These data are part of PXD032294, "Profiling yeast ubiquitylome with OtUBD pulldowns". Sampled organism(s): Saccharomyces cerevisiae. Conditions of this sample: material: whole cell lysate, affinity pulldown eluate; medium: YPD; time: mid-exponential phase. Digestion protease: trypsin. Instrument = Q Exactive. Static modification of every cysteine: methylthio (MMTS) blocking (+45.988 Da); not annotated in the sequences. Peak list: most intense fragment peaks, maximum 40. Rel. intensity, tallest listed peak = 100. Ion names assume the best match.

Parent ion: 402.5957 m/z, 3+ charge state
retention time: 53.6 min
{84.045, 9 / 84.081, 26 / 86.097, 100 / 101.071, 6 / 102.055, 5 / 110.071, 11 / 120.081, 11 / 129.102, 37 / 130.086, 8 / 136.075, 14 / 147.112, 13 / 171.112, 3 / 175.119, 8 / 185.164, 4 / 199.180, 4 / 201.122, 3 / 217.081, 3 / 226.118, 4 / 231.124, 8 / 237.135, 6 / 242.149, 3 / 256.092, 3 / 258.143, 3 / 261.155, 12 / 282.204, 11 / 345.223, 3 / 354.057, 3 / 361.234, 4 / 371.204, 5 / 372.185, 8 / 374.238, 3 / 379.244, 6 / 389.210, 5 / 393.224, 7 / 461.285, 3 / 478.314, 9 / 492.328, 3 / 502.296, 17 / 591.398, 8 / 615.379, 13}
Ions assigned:
y1+ +K	147.112
y2+ +N	261.155
y3+ +Q	389.210
y4+ +L	502.296
y5+ +I	615.379
b3+ +LKH	379.244
b4+ +V	478.314
b5+ +I	591.398
y1-H2O+	129.102
y1-NH3+	130.086
y3-H2O+	371.204
y3-NH3+	372.185
b3-H2O+	361.234
b4-NH3+	461.285
int HV	237.135
int LQ	242.149
imm(Q-NH3)	84.045
imm(K-NH3)	84.081
imm(L/I)	86.097
imm(Q)	101.071
imm(H)	110.071
What it could be: {"LKHVIILQNK": "very strong, 99%"}
Mods: none
Formula: C56H100N16O13
Monoisotopic mass: 1204.7656 Da
Precursor mass error: -0.3 ppm
Explained intensity: 75%
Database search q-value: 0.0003
Neutral mass: 1204.765 Da